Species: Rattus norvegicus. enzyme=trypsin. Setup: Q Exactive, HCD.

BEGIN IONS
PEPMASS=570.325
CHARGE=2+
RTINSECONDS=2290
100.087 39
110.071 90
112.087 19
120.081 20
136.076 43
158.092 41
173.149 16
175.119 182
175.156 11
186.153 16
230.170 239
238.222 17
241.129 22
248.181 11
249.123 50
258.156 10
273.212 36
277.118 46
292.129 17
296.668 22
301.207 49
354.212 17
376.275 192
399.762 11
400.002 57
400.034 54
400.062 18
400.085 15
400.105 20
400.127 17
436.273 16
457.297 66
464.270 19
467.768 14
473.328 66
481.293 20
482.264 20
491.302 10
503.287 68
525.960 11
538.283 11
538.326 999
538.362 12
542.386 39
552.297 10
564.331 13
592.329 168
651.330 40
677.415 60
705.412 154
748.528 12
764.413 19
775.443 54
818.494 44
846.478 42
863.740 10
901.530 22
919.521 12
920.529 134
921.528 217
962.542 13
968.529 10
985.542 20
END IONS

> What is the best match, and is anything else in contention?
[+229.1629]-AYQILM[+15.9949]R [secure]

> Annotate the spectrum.
y(1) 175.12, b(1) 301.21, b(2) 464.27, b(3) 592.33, b(4) 705.41, b(5) 818.49, y(1)-NH3 158.09, y(2)-CH4SO 258.16, y(6)-CH4SO 775.44, b(6)-CH4SO 901.53, a(1) 273.21, a(2) 436.27, a(3) 564.33, a(4) 677.42, precursor-CH4SO++ 538.33, R-NH3 immonium 112.09, Y immonium 136.08, whole tag 230.17

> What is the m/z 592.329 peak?
m/z 592.329 is b(3): the first 3 residues (AYQ), charge 1+.

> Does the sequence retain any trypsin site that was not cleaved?
No site was missed.

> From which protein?
Hexokinase-2 (Hk2, P27881), residues 352 to 358.

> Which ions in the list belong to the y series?
y1.